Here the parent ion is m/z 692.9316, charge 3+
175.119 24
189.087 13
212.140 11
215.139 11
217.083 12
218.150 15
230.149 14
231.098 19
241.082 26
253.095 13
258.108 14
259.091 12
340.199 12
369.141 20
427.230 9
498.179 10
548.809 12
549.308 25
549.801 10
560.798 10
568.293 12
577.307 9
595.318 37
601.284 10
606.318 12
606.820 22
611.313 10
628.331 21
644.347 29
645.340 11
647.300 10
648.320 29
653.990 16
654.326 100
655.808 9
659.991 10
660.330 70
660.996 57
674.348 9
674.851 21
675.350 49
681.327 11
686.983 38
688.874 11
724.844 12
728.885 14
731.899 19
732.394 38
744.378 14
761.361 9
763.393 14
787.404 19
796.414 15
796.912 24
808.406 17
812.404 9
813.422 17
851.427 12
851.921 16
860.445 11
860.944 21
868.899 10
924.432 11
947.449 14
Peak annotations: 218.150 -> y_2, 647.300 -> y_7, 947.449 -> y_10
Rank 1: GTGDC[Carbamidomethyl]S[Phospho]DEEVDGKADGADAK
Posterior probability: 35%
Alternatives: GT[Phospho]GDC[Carbamidomethyl]SDEEVDGKADGADAK [25%]; something else [40%]
Positional isomers that this scan does not fully resolve.
Neutral mass: 2075.773 Da

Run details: Source species: Mus musculus. Peptides were generated by digestion with trypsin. The mass spectrometer used was Orbitrap Fusion Lumos, with HCD as the fragmentation method.